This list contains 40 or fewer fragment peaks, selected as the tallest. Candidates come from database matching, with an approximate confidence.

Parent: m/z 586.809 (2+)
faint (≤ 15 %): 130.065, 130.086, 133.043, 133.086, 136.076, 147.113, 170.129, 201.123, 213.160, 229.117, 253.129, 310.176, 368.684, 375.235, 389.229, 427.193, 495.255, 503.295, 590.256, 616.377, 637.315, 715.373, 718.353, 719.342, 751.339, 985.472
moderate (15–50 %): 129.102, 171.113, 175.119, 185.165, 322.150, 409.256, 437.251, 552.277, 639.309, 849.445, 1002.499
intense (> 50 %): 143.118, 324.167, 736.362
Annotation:
147.113	y1
310.176	y2
495.255	y4
552.277	y5
639.309	y6
736.362	y7
368.684	y7++
849.445	y8
1002.499	y9
171.113	b2
324.167	b3
437.251	b4
129.102	y1-H2O
130.086	y1-NH3
718.353	y7-H2O
985.472	y9-NH3
143.118	a2
409.256	a4
253.129	int VH(+15.99)
427.193	int PSGGQ
590.256	int PSGGQY
136.076	imm Y
Peptide call: AVH(+15.99)LPSGGQYK
Match confidence: 0.90
Molecular formula: C52H81N15O16; Monoisotopic mass: 1171.5986 Da; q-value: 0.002; Organism: Homo sapiens; Neutral mass: 1171.603 Da

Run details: Sample from Homo sapiens. Enzyme used for proteolysis: trypsin. Instrument and fragmentation method: Q Exactive, HCD.